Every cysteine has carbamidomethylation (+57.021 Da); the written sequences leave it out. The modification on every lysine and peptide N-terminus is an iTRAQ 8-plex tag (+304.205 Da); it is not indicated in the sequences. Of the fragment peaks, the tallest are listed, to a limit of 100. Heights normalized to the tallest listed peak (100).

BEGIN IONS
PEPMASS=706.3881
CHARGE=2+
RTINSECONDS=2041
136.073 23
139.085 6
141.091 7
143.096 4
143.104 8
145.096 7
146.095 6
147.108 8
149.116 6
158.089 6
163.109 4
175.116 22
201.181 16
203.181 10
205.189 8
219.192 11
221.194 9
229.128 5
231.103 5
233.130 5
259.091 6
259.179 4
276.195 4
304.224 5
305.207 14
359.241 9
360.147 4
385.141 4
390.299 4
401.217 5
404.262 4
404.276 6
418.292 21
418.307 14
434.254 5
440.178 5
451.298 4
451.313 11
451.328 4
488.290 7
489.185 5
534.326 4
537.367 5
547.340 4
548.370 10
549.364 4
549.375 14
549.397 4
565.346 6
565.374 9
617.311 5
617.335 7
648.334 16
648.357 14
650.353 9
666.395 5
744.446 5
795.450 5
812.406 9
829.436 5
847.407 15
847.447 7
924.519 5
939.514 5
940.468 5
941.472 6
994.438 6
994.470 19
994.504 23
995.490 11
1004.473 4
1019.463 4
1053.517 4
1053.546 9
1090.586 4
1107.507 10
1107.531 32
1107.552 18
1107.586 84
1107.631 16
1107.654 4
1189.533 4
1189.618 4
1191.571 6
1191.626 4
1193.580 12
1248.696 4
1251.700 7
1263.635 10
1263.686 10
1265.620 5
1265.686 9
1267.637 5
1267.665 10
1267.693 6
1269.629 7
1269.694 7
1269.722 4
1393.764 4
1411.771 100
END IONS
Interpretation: LFTEEELAR - 90%
Modified residues: only the fixed ones | Molecular formula: C56[13C]7H102N15[15N]O20 | Theoretical neutral mass: 1410.7661 Da | Explained intensity: 24% | Bond coverage: 6 of 8 | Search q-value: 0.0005 | Protein's organism: Felis catus | Measured neutral mass: 1410.762 Da | Residues whose order the peaks leave open: T3-E4, L7-A8
Fragment ions:
| m/z | ion |
|---|---|
| 175.116 | y1 |
| 229.128 | y2-NH3 |
| 359.241 | y3 |
| 390.299 | a1 |
| 418.292 | b1 |
| 488.290 | y4 |
| 537.367 | a2 |
| 565.374 | b2 |
| 617.335 | y5 |
| 795.450 | b4 |
| 847.407 | y7 |
| 994.470 | y8 |
| 1053.546 | b6 |
| 1411.771 | p |

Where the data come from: Organism: Felis catus. Experimental condition: time: 7 days post-infection. The protease used was trypsin. Recorded on TripleTOF 5600.